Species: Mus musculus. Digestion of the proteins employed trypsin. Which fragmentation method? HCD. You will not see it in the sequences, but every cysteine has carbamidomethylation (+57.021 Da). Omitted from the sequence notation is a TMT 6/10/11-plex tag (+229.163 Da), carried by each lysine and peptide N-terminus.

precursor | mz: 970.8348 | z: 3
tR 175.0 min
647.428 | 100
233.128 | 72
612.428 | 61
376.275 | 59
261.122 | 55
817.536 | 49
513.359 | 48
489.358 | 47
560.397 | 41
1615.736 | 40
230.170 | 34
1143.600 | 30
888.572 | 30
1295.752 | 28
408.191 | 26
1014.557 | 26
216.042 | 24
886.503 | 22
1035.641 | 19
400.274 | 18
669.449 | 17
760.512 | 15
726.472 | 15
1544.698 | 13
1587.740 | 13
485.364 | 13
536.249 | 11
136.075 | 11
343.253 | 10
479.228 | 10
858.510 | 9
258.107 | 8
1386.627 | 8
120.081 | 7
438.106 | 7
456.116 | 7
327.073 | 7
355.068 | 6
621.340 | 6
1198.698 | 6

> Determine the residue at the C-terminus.
K, that is, lysine.

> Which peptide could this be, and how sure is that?
IGIVGGCQEY[+79.9663]TGAPYFAGISALK (confidence 99%)

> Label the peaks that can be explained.
imm F 120.081
imm Y 136.075
imm Y(ph) 216.042
cleaved tag 230.170
PY-CO internal 233.128
QE internal 258.107
PY internal 261.122
b1 343.253
y1 376.275
b2 400.274
PYF internal 408.191
APYF internal 479.228
a3 485.364
y2 489.358
b3 513.359
PYFAG internal 536.249
y3 560.397
b4 612.428
y4 647.428
b5 669.449
b6 726.472
y5 760.512
y6 817.536
a7 858.510
b7 886.503
y7 888.572
b8 1014.557
y8 1035.641
b9 1143.600
y9 1198.698
y10 1295.752
b10 1386.627
b12 1544.698
a13 1587.740
b13 1615.736

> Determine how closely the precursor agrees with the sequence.
theoretical_mz=970.8341; error=+0.7 ppm.